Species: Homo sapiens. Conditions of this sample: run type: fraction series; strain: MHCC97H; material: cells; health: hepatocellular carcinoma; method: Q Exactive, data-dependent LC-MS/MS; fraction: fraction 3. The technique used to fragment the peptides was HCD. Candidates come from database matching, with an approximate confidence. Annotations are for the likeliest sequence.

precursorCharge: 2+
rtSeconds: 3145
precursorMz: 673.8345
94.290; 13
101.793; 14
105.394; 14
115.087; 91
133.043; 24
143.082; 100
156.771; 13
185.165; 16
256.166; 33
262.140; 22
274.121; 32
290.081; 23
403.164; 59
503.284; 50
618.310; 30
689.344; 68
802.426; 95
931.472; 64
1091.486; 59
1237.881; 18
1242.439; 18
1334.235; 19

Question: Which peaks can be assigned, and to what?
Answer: 115.087 = a(1) | 133.043 = C(cam) immonium | 143.082 = b(1) | 256.166 = b(2) | 262.140 = y(2) | 274.121 = int(LC[+57.0215]) | 290.081 = int(C[+57.0215]E) | 403.164 = int(LC[+57.0215]E) | 503.284 = y(4) | 618.310 = y(5) | 689.344 = y(6) | 802.426 = y(7) | 931.472 = y(8)

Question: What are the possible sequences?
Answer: {"[+43.0058]-VLC[+57.0215]ELADLQDK": "firm"}

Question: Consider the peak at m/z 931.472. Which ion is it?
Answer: At m/z 931.472 the ion is y(8), which denotes the last 8 residues (ELADLQDK), charge 1+.

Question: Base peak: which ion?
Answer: What appears at m/z 143.082 is b(1), namely the first residue (V), charge 1+.

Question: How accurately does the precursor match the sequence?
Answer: Theoretical m/z 673.8347; mass error -0.2 ppm.